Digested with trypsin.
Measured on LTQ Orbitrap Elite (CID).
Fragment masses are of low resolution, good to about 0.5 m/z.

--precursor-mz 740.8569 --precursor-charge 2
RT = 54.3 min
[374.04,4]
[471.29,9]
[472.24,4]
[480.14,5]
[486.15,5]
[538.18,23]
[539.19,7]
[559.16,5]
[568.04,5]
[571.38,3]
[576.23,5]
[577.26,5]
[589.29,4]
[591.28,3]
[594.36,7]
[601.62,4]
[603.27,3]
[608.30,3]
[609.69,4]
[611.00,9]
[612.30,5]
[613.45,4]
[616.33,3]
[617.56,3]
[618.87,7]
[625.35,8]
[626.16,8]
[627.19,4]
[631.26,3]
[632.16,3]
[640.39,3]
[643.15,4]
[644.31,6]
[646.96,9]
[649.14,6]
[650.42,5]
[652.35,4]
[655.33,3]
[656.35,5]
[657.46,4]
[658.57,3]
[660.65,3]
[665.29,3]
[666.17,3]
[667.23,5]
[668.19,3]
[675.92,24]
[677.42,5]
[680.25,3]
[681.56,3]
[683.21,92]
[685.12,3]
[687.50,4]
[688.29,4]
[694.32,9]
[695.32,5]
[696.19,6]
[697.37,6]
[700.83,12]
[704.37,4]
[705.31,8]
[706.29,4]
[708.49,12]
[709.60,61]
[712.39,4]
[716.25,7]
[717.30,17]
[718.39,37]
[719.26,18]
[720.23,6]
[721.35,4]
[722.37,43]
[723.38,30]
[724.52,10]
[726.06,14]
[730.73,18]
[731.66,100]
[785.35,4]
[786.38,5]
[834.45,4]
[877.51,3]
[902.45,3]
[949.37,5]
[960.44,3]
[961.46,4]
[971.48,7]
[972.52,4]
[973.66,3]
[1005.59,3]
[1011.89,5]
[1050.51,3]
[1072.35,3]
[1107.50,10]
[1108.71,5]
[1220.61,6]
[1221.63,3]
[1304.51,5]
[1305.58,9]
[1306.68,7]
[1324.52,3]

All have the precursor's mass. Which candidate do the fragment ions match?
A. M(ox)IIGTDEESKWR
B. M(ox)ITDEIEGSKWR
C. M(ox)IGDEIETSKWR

M(ox)IIGTDEESKWR, labeled A.

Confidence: almost certain, 99%
Matched peaks: y4 576.23, y5 705.31, y6 834.45, y7 949.37, y8 1050.51, y9 1107.50, y10 1220.61, y10^2+ 611.00, b3 374.04, y3-18 471.29, precursor-18^2+ 731.66, y5 M+1 706.29, y10 M+1 1221.63